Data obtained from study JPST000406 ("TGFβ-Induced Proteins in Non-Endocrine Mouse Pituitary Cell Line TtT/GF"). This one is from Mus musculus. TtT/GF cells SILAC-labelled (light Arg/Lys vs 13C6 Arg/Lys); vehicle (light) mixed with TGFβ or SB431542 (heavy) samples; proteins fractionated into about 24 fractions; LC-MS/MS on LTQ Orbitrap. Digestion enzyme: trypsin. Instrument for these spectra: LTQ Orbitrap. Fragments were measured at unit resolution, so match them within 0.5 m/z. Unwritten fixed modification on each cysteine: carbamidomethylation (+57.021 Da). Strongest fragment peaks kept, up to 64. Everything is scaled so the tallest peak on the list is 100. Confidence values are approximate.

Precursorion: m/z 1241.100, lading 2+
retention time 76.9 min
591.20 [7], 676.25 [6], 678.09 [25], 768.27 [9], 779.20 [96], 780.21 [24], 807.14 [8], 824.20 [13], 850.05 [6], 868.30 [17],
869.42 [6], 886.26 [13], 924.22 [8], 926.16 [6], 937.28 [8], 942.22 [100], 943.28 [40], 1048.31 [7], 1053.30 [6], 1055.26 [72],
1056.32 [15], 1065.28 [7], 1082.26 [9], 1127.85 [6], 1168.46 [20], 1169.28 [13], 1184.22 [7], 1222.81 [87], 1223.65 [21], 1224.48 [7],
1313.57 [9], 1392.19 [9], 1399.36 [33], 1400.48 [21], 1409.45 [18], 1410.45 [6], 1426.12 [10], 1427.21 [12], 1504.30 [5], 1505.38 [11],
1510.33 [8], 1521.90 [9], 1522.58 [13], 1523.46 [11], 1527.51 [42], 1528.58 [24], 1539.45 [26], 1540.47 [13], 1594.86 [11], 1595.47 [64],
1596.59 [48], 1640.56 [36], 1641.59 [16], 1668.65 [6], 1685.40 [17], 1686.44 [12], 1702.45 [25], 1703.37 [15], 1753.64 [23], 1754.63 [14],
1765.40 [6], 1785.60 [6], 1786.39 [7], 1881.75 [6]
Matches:
#1 LNEENGALLQCALLYTSCAGQR, very high, 99%
Mods: only the fixed ones; Formula: C103H169N31O36S2; Calculated monoisotopic mass: 2480.1788 Da; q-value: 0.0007; Protein match: SEC24 homolog C, COPII coat complex component (Sec24c, G3X972); Position in protein: 801-822; Taxon: Mus musculus
Annotation:
591.20  y5
678.09  y6
779.20  y7
780.21  y7 isotope
824.20  b8-NH3
868.30  y15-H2O^2+
924.22  y8-H2O
926.16  a9
937.28  b9-NH3
942.22  y8
943.28  y8 isotope
1055.26  y9
1056.32  y9 isotope
1065.28  b10-NH3
1082.26  b10
1127.85  y20^2+
1168.46  y10
1169.28  y10 isotope
1184.22  y21^2+
1399.36  y12
1400.48  y12 isotope
1409.45  b13-NH3
1410.45  b13-NH3 isotope
1510.33  y13-NH3
1522.58  b14-NH3
1523.46  b14-NH3 isotope
1527.51  y13
1528.58  y13 isotope
1539.45  b14
1540.47  b14 isotope
1640.56  y14
1641.59  y14 isotope
1753.64  y15
1754.63  y15 isotope
1785.60  b16-H2O
1881.75  y17